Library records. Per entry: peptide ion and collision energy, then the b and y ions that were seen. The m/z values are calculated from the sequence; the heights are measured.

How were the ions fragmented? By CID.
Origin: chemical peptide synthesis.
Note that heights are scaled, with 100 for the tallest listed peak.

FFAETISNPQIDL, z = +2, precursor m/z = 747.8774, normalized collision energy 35
247.1288	10	y2
295.1441	2	b2
360.2129	4	y3
366.1812	2	b3
488.2715	2	y4
495.2238	14	b4
585.3243	100	y5
596.2715	5	b5
699.3672	22	y6
709.3555	49	b6
786.3992	54	y7
796.3876	13	b7
899.4833	4	y8
910.4305	58	b8
1000.5309	19	y9
1129.5735	2	y10
1135.5419	12	b10
1248.6259	19	b11
1363.6528	3	b12

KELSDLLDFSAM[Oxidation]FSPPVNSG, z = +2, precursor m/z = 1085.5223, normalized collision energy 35
371.2289	1	b3
473.2354	5	y5
570.2882	100	y6
573.2878	4	b5
657.3203	15	y7
686.3719	7	b6
799.4560	23	b7
800.8818	6	b14^2+
804.3887	7	y8
897.9346	20	b16^2+
914.4829	26	b8
947.4688	13	b17^2+
951.4241	11	y9
1004.4902	10	b18^2+
1022.4612	8	y10
1048.0062	31	b19^2+
1061.5514	37	b9
1109.4932	9	y11
1148.5834	14	b10
1219.6205	14	b11
1256.5616	14	y12
1366.6559	13	b12
1371.5885	11	y13
1484.6726	3	y14
1513.7244	24	b13
1597.7567	3	y15
1600.7563	81	b14
1697.8091	3	b15
1799.8157	1	y17
1893.9303	3	b17

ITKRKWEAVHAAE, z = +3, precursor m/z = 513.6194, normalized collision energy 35
148.0604	3	y1
215.1390	3	b2
219.0975	11	y2
290.1347	4	y3
299.1532	3	y6^2+
314.2187	7	b5^2+
343.2340	1	b3
363.6745	6	y7^2+
407.2583	7	b6^2+
427.1936	6	y4
456.7141	17	y8^2+
471.7796	11	b7^2+
499.3351	13	b4
507.2982	43	b8^2+
526.2620	3	y5
556.8324	9	b9^2+
597.2991	7	y6
598.8122	6	y10^2+
625.3618	100	b10^2+
627.4301	7	b5
660.8804	87	b11^2+
662.8597	21	y11^2+
696.3989	29	b12^2+
713.3835	19	y12^2+
726.3417	6	y7
912.4210	1	y8

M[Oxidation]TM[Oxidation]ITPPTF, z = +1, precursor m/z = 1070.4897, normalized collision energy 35
364.1867	2	y3
396.1258	1	b3
461.2395	100	y4
509.2098	2	b4
562.2871	7	y5
610.2575	14	b5
675.3712	2	y6
707.3102	3	b6
822.4066	3	y7
905.4107	18	b8

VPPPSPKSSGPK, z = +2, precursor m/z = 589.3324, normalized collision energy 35
197.1284	7	b2
294.1812	2	b3
442.7455	3	y9^2+
475.2511	2	y5
491.2718	86	y10^2+
539.7982	100	y11^2+
700.3988	2	y7
787.4308	2	y8
884.4836	11	y9
981.5364	72	y10

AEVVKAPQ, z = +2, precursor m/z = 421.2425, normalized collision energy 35
201.0870	63	b2
244.1292	9	y2
271.6685	4	y5^2+
300.1554	30	b3
315.1663	5	y3
321.2027	25	y6^2+
348.2080	2	b7^2+
385.7240	3	y7^2+
399.2238	19	b4
443.2613	25	y4
527.3188	2	b5
542.3297	69	y5
598.3559	8	b6
641.3981	100	y6
695.4086	2	b7

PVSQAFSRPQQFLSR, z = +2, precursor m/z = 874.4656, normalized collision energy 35
262.1510	17	y2
284.1605	25	b3
375.2350	25	y3
412.2191	33	b4
483.2562	50	b5
516.2909	17	y8^2+
522.3035	58	y4
559.8069	17	y9^2+
613.8174	50	b11^2+
630.3246	50	b6
633.3411	50	y10^2+
650.3621	50	y5
668.8597	42	y11^2+
687.3517	58	b12^2+
717.3566	25	b7
732.8890	33	y12^2+
743.8937	42	b13^2+
776.4050	83	y13^2+
778.4206	17	y6
787.4097	33	b14^2+
825.9391	50	y14^2+
875.4734	33	y7
1031.5745	17	y8
1098.5691	67	b10
1118.6066	17	y9
1226.6277	75	b11
1265.6749	8	y10
1373.6960	42	b12
1486.7802	42	b13
1573.8121	100	b14

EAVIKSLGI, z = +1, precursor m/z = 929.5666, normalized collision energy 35
300.1554	19	b3
389.2395	1	y4
413.2395	26	b4
517.3344	42	y5
541.3344	20	b5
628.3665	42	b6
630.4185	36	y6
729.4869	7	y7
741.4505	100	b7
798.4720	45	b8
800.5240	6	y8

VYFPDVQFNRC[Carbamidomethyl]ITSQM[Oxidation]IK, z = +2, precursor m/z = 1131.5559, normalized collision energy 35
407.2323	5	y3
410.2074	2	b3
535.2908	5	y4
576.7968	2	y9^2+
622.2871	19	b5
633.8183	2	y10^2+
713.8323	2	b11^2+
721.3555	4	b6
723.3705	21	y6
770.3743	1	b12^2+
771.3818	6	y12^2+
820.9160	100	y13^2+
836.4546	6	y7
849.4141	5	b7
864.4141	4	b14^2+
878.4294	4	y14^2+
926.9559	90	y15^2+
928.4434	11	b15^2+
996.4825	11	y8
1000.4901	69	y16^2+
1001.9611	18	b16^2+
1058.5032	15	b17^2+
1082.0217	14	y17^2+
1110.5255	23	b9
1152.5864	6	y9
1266.6266	27	y10
1413.6978	15	y11
1426.6572	11	b11
1539.7413	50	b12
1541.7563	20	y12
1640.7889	53	b13
1727.8210	26	b14
1755.8517	3	y14
1852.9044	13	y15
1855.8796	30	b15

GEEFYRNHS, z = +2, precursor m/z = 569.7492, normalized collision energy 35
187.0713	4	b2
243.1088	2	y2
316.1139	3	b3
338.6617	2	y5^2+
357.1517	2	y3
391.6770	2	b6^2+
412.1959	11	y6^2+
448.6985	3	b7^2+
463.1823	5	b4
476.7172	35	y7^2+
513.2528	12	y4
517.2280	100	b8^2+
541.2385	19	y8^2+
626.2457	3	b5
676.3162	13	y5
782.3468	6	b6
823.3846	11	y6
896.3897	8	b7
952.4272	5	y7

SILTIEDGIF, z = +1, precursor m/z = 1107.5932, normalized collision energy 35
415.2551	6	b4
528.3392	11	b5
580.2613	6	y5
657.3818	4	b6
693.3454	4	y6
772.4087	9	b7
794.3931	9	y7
829.4302	30	b8
907.4771	11	y8
942.5142	100	b9